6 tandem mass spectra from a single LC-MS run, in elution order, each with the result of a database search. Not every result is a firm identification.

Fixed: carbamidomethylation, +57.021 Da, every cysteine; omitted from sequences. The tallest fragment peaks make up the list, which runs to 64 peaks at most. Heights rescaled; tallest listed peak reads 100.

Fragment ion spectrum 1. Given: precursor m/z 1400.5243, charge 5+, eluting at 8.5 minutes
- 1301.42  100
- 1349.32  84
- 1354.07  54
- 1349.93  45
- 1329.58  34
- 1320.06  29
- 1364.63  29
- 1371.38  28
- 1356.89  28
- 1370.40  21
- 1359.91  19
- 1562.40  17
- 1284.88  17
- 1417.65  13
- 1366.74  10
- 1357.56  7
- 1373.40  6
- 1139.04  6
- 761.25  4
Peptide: none found

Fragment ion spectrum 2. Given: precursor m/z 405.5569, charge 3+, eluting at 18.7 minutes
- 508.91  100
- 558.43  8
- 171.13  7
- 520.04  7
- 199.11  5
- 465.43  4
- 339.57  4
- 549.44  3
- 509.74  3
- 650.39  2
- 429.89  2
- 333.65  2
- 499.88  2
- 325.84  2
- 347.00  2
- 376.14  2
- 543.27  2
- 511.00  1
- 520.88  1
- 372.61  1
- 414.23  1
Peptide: none found

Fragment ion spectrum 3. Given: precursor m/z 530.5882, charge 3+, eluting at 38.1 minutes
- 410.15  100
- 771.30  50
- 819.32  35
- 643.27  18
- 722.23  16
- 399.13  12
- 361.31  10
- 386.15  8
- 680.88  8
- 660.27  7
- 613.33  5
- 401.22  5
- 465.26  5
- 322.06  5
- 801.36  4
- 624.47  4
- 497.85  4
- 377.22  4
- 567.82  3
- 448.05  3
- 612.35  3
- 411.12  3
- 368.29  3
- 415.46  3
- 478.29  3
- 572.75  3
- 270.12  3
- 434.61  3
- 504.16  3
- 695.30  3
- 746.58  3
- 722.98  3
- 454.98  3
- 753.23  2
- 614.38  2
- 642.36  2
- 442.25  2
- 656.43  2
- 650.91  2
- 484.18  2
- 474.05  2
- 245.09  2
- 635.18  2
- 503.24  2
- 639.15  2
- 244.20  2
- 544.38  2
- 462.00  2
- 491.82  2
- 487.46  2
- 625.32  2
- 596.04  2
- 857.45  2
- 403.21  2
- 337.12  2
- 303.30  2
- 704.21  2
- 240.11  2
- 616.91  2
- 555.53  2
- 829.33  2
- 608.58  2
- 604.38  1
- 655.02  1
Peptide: no peptide assigned

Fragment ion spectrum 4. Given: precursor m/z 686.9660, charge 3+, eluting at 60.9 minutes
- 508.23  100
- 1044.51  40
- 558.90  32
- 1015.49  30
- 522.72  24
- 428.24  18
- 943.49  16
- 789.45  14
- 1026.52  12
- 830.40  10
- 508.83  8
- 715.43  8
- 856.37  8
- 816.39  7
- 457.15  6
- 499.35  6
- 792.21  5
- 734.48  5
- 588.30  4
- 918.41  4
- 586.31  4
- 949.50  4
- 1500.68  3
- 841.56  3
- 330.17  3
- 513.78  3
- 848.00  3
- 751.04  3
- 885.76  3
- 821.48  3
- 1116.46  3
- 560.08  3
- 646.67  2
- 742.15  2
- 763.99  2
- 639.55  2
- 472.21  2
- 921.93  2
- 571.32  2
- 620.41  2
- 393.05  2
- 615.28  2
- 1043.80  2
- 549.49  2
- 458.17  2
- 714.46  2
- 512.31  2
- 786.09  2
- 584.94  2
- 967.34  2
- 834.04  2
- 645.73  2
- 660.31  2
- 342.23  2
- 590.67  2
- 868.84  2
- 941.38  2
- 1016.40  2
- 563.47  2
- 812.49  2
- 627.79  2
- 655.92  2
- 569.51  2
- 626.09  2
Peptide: no reliable match

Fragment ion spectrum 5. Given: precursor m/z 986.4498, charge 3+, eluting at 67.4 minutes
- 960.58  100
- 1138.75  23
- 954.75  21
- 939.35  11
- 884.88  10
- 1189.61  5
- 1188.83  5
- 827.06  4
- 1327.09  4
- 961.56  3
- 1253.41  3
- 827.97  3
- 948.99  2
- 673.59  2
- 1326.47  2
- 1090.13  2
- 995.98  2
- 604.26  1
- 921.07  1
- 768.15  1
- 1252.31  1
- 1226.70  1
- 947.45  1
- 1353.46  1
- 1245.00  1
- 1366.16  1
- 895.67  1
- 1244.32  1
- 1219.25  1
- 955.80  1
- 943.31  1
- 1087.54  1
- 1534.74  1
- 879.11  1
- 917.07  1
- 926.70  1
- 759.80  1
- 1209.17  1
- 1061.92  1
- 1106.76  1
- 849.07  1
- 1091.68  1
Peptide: unassigned

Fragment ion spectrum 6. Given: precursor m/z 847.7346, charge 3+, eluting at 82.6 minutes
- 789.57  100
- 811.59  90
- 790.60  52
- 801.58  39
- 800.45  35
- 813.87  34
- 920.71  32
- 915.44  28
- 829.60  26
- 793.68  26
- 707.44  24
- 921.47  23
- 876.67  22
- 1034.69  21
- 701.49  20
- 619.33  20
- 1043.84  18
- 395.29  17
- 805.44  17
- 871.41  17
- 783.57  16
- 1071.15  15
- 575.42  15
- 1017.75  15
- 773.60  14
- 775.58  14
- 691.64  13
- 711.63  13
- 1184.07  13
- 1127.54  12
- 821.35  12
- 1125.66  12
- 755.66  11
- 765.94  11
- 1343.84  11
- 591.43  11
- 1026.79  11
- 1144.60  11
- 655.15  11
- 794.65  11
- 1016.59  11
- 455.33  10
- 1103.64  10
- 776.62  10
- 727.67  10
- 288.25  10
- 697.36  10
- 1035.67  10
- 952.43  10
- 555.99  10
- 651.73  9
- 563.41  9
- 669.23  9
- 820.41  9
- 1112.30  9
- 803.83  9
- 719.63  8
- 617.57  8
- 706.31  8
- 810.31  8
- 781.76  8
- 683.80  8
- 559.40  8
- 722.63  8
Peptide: YQYFVVDPMAEYNMPEYILR, 90%
Peak identities:
- 789.57  100 "?"
- 811.59  90 "?"
- 790.60  52 "?"
- 801.58  39 "?"
- 800.45  35 "b6"
- 813.87  34 "y13²⁺"
- 920.71  32 "y15²⁺"
- 915.44  28 "b7"
- 829.60  26 "?"
- 793.68  26 "?"
- 707.44  24 "?"
- 921.47  23 "?"
- 876.67  22 "b14²⁺"
- 1034.69  21 "?"
- 701.49  20 "b5"
- 619.33  20 "?"
- 1043.84  18 "?"
- 395.29  17 "?"
- 805.44  17 "?"
- 871.41  17 "y14²⁺"
- 783.57  16 "?"
- 1071.15  15 "b17²⁺"
- 575.42  15 "?"
- 1017.75  15 "?"
- 773.60  14 "?"
- 775.58  14 "?"
- 691.64  13 "?"
- 711.63  13 "?"
- 1184.07  13 "b19²⁺"
- 1127.54  12 "b18²⁺"
- 821.35  12 "?"
- 1125.66  12 "y18²⁺ or b9-H2O"
- 755.66  11 "?"
- 765.94  11 "?"
- 1343.84  11 "b11"
- 591.43  11 "?"
- 1026.79  11 "?"
- 1144.60  11 "?"
- 655.15  11 "?"
- 794.65  11 "?"
- 1016.59  11 "?"
- 455.33  10 "b3"
- 1103.64  10 "?"
- 776.62  10 "?"
- 727.67  10 "?"
- 288.25  10 "y2"
- 697.36  10 "?"
- 1035.67  10 "?"
- 952.43  10 "?"
- 555.99  10 "?"
- 651.73  9 "?"
- 563.41  9 "?"
- 669.23  9 "?"
- 820.41  9 "?"
- 1112.30  9 "?"
- 803.83  9 "?"
- 719.63  8 "?"
- 617.57  8 "?"
- 706.31  8 "?"
- 810.31  8 "?"
- 781.76  8 "?"
- 683.80  8 "?"
- 559.40  8 "?"
- 722.63  8 "?"

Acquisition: Organisms in this study: Mus musculus and Rattus norvegicus. Sample conditions: material: brain membrane fraction; treatment: affinity purification with anti-PTPRS; method: Orbitrap Elite, CID top10. The protease here was trypsin. Ion dissociation was performed by CID. Fragment m/z values are accurate only to about 0.5.